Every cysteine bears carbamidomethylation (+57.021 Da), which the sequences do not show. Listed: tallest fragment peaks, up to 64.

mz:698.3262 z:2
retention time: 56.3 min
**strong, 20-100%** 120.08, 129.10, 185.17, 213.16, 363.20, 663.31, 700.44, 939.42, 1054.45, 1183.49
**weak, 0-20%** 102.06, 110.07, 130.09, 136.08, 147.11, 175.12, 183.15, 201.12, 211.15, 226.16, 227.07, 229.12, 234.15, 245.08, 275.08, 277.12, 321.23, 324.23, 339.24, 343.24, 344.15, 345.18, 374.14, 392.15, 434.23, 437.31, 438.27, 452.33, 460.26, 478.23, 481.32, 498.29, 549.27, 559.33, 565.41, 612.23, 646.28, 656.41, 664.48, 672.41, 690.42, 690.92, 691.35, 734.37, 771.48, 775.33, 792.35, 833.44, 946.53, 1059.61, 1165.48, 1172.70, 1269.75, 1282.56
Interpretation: LVEDFENADSTR
Estimated confidence: near certain
Modified residues: none
Formula: C58H90N16O24
Theoretical neutral mass: 1394.6314 Da
Precursor mass error: +4.6 ppm
Explained intensity: 51%
Bond coverage: 10 of 11
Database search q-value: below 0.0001
Species: Candida albicans
Measured neutral mass: 1394.638 Da
Annotated peaks: 185.17: a2; 1183.49: y10; 213.16: b2; 663.31: y6; 120.08: immonium F; 1054.45: y9; 363.20: y3; 939.42: y8; 792.35: y7; 175.12: y1; 549.27: y5; 102.06: immonium E; 478.23: y4; 1165.48: y10-H2O; 245.08: int. ED; 201.12: int. VE-CO; 344.15: int. VED; 229.12: int. VE; 277.12: int. FE; 1282.56: y11; 646.28: y6-NH3; 227.07: int. ED-H2O; 775.33: y7-NH3; 374.14: int. EDF-H2O; 392.15: int. EDF

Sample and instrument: This sample is of Candida albicans origin. Conditions of this sample: material: isolated mitochondria; extract: FASP trypsin digest. Enzyme: trypsin. Spectra were acquired by HCD fragmentation; the instrument was LTQ Orbitrap Elite.